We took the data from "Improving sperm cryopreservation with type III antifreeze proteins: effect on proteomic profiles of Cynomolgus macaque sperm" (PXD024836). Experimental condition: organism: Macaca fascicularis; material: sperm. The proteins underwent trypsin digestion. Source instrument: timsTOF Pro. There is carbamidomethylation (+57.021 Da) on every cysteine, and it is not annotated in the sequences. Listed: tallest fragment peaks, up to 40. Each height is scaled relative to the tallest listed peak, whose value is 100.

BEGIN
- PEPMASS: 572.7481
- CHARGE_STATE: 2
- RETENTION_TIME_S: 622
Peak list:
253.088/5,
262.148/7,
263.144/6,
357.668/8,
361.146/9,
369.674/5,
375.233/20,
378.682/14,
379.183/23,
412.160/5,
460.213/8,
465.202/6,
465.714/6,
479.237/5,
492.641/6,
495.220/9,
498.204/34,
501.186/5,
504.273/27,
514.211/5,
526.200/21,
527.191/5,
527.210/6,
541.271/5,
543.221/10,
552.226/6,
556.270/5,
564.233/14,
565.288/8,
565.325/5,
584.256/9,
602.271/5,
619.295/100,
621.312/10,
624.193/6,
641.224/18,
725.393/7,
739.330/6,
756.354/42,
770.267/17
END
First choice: (pyro)-QNYHDELSR, probability 0.99
Modified residues: cyclisation to pyroglutamate on the N-terminus
Molecular formula: C48H69N15O18
Mass error: -11.2 ppm
Explained intensity: 68%
Order not shown by the fragments: Q1-N2, S8-R9
Peak labels:
- 262.148: y2
- 361.146: a3
- 369.674: y6-H2O++
- 375.233: y3
- 378.682: y6++
- 460.213: y7++
- 498.204: a4
- 504.273: y4
- 526.200: b4
- 564.233: precursor-NH3++
- 602.271: y5-NH3
- 619.295: y5
- 624.193: b5-NH3
- 641.224: b5
- 739.330: y6-NH3
- 756.354: y6
- 770.267: b6